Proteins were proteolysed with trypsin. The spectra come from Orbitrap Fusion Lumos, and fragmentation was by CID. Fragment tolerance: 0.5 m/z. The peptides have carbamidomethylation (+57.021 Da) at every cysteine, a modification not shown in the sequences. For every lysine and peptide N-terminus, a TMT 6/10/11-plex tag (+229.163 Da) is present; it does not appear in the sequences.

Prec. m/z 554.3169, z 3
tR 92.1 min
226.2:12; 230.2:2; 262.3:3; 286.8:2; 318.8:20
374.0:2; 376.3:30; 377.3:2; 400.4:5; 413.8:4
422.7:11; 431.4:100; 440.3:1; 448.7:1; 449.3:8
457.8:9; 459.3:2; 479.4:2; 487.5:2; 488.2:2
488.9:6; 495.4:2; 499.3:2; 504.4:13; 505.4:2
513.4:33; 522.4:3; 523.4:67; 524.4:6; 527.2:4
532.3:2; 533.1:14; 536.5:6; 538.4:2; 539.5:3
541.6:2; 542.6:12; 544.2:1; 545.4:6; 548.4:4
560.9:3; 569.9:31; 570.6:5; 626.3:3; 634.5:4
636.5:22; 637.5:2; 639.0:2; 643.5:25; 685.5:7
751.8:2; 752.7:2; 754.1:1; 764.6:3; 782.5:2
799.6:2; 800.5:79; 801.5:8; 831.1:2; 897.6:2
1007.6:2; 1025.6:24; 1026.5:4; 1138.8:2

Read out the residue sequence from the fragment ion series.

For precursor m/z 554.3169 and charge 3+: neutral mass 1659.929 Da.

y ladder, read from the C-terminal end, beginning with water plus a proton (19.018):
y1 376.3: +357.3 = K(+229.16)
y2 523.4: +147.1 = maybe F, or M(+15.99)
y3 636.5: +113.1 = L/I
y4 764.6: +128.1 = Q
What remains between the final y ion and the whole peptide (MH+)? 896.3 = an open gap

Reading the b ions from the N-terminus, with a proton (1.007) as the start:
b2 400.4: +399.4 = tentatively A + V, or G + L/I, after taking off the terminal +229.16, order unknown
b4 570.6: +170.2 = tentatively A + V, or G + L/I, order unknown
b5 685.5: +114.9 = D
b6 800.5: +115.0 = D
b7 897.6: +97.1 = P
b8 1025.6: +128.0 = Q
b9 1138.8: +113.2 = L/I
Interval from the last b ion to the full peptide (MH+ less H2O): 504.1 = tentatively F + K(+229.16), or K(+229.16) + M(+15.99), order unknown

These singly charged ions give only part of the sequence: <399.4><170.2>DDPQL<147.1>K. L is written for L/I.

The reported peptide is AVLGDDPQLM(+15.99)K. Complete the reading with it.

Gap 399.4 -> (+229.16)-AV (399.268)
Gap 170.2 -> LG (170.106)
Gap 147.1 -> M(+15.99) (147.035)
The peptide's calculated mass is 1659.927 Da.

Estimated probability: 99%
Peak assignments:
m/z 431.4: y5++
m/z 800.5: b6
m/z 523.4: y2
m/z 513.4: b8++ or b3
m/z 569.9: b9++
m/z 376.3: y1
m/z 643.5: b10++
m/z 1025.6: b8
m/z 636.5: y3
m/z 318.8: y3++
m/z 504.4: b8-H2O++
m/z 449.3: b7++
m/z 801.5: b6 iso1
m/z 685.5: b5
m/z 488.9: y6++
m/z 524.4: y2 iso1
m/z 400.4: b2
m/z 570.6: b4
m/z 548.4: prec-H2O+++
m/z 1026.5: b8 iso1
m/z 634.5: b10-H2O++
m/z 764.6: y4
m/z 560.9: b9-H2O++
m/z 262.3: y2++
m/z 897.6: b7
m/z 377.3: y1 iso1
m/z 637.5: y3 iso1
m/z 1138.8: b9